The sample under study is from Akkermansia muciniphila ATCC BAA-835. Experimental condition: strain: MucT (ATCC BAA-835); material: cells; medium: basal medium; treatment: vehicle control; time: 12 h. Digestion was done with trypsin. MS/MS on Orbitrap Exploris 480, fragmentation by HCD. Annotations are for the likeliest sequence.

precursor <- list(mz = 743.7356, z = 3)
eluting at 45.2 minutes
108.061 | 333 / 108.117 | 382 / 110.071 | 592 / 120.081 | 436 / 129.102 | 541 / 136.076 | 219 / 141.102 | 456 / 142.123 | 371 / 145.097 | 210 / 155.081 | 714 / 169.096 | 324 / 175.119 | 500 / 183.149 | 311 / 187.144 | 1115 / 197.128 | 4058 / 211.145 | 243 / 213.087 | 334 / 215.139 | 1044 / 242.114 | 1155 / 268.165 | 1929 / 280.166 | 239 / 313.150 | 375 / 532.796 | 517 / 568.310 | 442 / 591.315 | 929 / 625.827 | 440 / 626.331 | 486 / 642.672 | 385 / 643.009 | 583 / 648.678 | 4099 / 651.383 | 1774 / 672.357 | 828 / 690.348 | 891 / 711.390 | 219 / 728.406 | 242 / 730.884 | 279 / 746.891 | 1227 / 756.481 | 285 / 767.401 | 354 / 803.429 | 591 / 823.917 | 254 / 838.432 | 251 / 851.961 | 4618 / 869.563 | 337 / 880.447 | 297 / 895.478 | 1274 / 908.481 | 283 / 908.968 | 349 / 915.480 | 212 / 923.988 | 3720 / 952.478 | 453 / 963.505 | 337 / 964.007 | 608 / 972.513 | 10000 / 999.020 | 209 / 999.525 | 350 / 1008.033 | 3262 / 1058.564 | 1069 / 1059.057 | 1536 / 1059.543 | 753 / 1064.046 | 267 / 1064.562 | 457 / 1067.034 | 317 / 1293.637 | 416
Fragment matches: 175.119 y(1) +R, 651.383 y(5), 908.481 y(8) +AAD, 532.796 y(9)^2+ +R, 625.827 y(11)^2+ +AD, 690.348 y(12)^2+ +E, 746.891 y(13)^2+ +L, 803.429 y(14)^2+ +L, 851.961 y(15)^2+ +P, 895.478 y(16)^2+ +S, 923.988 y(17)^2+ +G, 972.513 y(18)^2+ +P, 648.678 y(18)^3+, 1008.033 y(19)^2+ +A, 672.357 y(19)^3+, 1058.564 y(20)^2+ +T, 215.139 b(2) +LT, 915.480 y(17)-NH3^2+, 963.505 y(18)-H2O^2+, 964.007 y(18)-NH3^2+, 999.020 y(19)-H2O^2+, 999.525 y(19)-NH3^2+, 197.128 b(2)-H2O, 268.165 b(3)-H2O, 187.144 a(2), 141.102 int. AP-CO, 155.081 int. PG, 169.096 int. AP, 183.149 int. PL-CO, 211.145 int. PL, 242.114 int. PGS, 313.150 int. APGS, 136.076 immonium Y, 626.331 y(11)^2+ isotope, 1059.057 y(20)^2+ isotope
Rank 1: LTAPGSPLLEADRAADYILSR - 99%
PTMs: none | Formula: C98H161N27O32 | Monoisotopic mass: 2228.1801 Da | Intensity explained: 82% | Cleavages seen: 14 of 20